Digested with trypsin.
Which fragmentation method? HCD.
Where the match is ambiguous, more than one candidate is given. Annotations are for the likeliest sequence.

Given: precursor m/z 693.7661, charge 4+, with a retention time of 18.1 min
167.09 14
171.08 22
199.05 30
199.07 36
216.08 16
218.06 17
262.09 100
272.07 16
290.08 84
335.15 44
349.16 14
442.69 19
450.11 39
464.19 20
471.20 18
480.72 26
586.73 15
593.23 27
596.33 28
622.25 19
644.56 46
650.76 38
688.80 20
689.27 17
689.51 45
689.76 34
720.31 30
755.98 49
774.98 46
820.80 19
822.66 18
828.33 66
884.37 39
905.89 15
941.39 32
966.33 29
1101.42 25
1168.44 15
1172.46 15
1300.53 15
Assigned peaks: y2 (335.15) | y3 (464.19) | y4 (593.23) | y6 (884.37) | y6^2 (442.69) | y7 (941.39) | y7^2 (471.20) | y8 (1101.42) | y9 (1172.46) | y9^2 (586.73) | y10^2 (622.25) | y11^2 (650.76) | y20^3 (755.98) | y21^3 (774.98) | y22^3 (828.33) | b2 (290.08) | b3 (450.11) | b2-H2O (272.07) | a2 (262.09) | precursor-H2O^4 (689.27) | precursor-NH3^4 (689.51) | C(cam)G internal (218.06) | GPH(cam) internal (349.16) | precursor-NH3^4 iso1 (689.76)
Potential peptides:
1) C(cam)EC(cam)GPGGHVTC(cam)QEGAAC(cam)GPH(cam)EEC(cam)R (70%)